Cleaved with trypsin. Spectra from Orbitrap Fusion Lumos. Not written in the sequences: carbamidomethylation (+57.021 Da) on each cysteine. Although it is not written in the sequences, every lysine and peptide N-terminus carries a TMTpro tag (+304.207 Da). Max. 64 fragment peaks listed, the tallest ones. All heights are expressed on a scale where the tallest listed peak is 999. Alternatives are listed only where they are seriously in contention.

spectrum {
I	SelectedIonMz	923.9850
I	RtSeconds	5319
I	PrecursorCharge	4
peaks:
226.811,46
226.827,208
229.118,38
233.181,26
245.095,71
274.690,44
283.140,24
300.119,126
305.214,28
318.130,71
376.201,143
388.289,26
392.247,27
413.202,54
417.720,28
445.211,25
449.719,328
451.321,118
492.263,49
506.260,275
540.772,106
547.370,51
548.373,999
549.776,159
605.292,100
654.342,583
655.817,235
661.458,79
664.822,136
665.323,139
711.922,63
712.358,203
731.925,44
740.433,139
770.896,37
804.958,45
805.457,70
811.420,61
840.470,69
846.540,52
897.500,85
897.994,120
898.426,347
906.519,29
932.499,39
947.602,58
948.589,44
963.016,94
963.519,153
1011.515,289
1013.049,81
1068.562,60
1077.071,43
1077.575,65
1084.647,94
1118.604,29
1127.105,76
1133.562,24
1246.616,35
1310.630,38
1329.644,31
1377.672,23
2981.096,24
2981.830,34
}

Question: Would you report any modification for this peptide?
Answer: Yes, namely oxidation on M5.

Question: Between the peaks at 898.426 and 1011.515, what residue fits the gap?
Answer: They sit 113.089 apart, and that matches leucine or isoleucine (L/I) (residue mass 113.084).

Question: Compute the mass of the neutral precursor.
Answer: Mass (neutral) 3691.911 Da, computed as (m/z − 1.00728) × 4.

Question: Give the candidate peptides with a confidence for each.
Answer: SFDPM[+15.9949]ISETLVEVMNAEGPQLHTNAIPK
Probability correct: 99%
Other contenders: -

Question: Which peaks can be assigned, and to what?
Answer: 451.321 is y1, 548.373 is y2, 274.690 is y2++, 661.458 is y3, 846.540 is y5, 1084.647 is y7, 711.922 is y10++, 740.433 is y11++, 804.958 is y12++, 840.470 is y13++, 897.500 is y14++, 963.016 is y15++, 1077.071 is y17++, 932.499 is y23+++, 392.247 is b1, 654.342 is b3, 898.426 is b5, 1011.515 is b6, 731.925 is y11-NH3++, 1068.562 is y17-NH3++, 1310.630 is b9-H2O, 229.118 is int VE, 245.095 is int PM[+15.9949], 283.140 is int GPQ, 300.119 is int SET-H2O, 318.130 is int SET, 445.211 is int PM[+15.9949]IS, 305.214 is intact tag, 805.457 is y12++ iso1, 897.994 is y14++ iso1, 963.519 is y15++ iso1, 1077.575 is y17++ iso1

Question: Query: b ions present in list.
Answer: b1, b3, b5 and b6.

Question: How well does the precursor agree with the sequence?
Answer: Compared with the calculated m/z (923.9844), the error amounts to +0.6 ppm.